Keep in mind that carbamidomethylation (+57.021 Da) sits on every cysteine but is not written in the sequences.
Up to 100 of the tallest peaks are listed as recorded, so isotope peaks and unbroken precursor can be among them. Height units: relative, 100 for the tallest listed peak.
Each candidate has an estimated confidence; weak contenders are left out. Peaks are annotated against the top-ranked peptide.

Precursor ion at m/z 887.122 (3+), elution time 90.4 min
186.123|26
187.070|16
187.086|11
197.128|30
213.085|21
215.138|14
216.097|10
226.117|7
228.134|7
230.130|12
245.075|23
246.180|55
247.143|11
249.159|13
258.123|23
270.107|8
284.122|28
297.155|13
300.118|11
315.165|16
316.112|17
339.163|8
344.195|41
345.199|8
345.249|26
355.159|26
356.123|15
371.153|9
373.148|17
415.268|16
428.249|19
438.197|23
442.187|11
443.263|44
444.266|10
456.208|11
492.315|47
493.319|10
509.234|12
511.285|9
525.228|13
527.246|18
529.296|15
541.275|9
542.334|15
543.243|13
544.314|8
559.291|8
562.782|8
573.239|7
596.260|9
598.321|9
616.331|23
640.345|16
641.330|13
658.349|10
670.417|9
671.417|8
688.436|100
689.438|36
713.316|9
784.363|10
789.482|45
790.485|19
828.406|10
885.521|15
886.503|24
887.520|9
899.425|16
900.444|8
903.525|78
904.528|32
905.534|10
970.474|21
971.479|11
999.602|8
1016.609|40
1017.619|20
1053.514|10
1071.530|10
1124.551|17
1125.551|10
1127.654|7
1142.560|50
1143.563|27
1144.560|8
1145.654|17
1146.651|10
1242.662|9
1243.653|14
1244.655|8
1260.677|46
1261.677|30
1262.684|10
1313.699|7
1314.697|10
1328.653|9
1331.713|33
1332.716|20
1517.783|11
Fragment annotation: b2 = 186.123 | internal DA = 187.070 | internal PV = 197.128 | internal PD = 213.085 | internal IT = 215.138 | internal NT = 216.097 | internal LN = 228.134 | internal AW-CO = 230.130 | internal DE = 245.075 | y2 = 246.180 | internal VF = 247.143 | internal AW = 258.123 | internal PDA = 284.122 | b3-H2O = 297.155 | internal SPD = 300.118 | b3 = 315.165 | internal ADE = 316.112 | internal PVF = 344.195 | internal PVF+i = 345.199 | y3 = 345.249 | internal PDAA = 355.159 | internal SPDA = 371.153 | internal WAD = 373.148 | b4 = 428.249 | y8-H2O²⁺ = 443.263 | internal PDAAT = 456.208 | y4 = 492.315 | y4+i = 493.319 | b5-H2O = 511.285 | internal PDAATA = 527.246 | b5 = 529.296 | internal PVFVV = 542.334 | b12-H2O²⁺ = 562.782 | b6-H2O = 598.321 | b6 = 616.331 | y6 = 688.436 | y6+i = 689.438 | y7 = 789.482 | y7+i = 790.485 | b8 = 828.406 | y8-H2O = 885.521 | y8 = 903.525 | y8+i = 904.528 | y8+2i = 905.534 | b10 = 970.474 | b10+i = 971.479 | y9 = 1016.609 | y9+i = 1017.619 | b11-H2O = 1053.514 | b11 = 1071.530 | b12-H2O = 1124.551 | b12-H2O+i = 1125.551 | b12 = 1142.560 | b12+i = 1143.563 | b12+2i = 1144.560 | y10 = 1145.654 | y10+i = 1146.651 | y11-H2O = 1242.662 | y11-NH3 = 1243.653 | y11-NH3+i = 1244.655 | y11 = 1260.677 | y11+i = 1261.677 | y11+2i = 1262.684 | y12-H2O = 1313.699 | y12-NH3 = 1314.697 | b13 = 1328.653 | y12 = 1331.713 | y12+i = 1332.716 | y13 = 1517.783
Best hit: GKEITSPDAATAWADELNTPVFVVK (99%)
Molecular formula: C120H187N29O39
Theoretical neutral mass: 2658.3541 Da
Matched intensity: 81%
From protein: Succinate--CoA ligase [ADP-forming] subunit beta (sucC, A0A0K2G945)
Protein positions: 22-46
Neutral mass: 2658.344 Da
Residues the ladder does not order: G1-K2, P7-D8, P20-V21, V24-K25

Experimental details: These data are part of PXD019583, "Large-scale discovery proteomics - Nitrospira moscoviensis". Organism(s): Nitrospira moscoviensis. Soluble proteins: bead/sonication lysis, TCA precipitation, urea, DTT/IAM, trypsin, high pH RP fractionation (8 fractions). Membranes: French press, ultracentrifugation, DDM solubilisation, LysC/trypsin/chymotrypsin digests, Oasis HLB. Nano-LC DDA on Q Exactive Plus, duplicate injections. Sample conditions: run type: fraction series; strain: M-1; genome: NZ_CP011801.1; material: cells; medium: NOB mineral salts medium with nitrite; setting: membrane bioreactor, steady state; extract: soluble protein fraction, high pH reversed-phase fractionated; fraction: high pH fraction 6. The digestion used trypsin.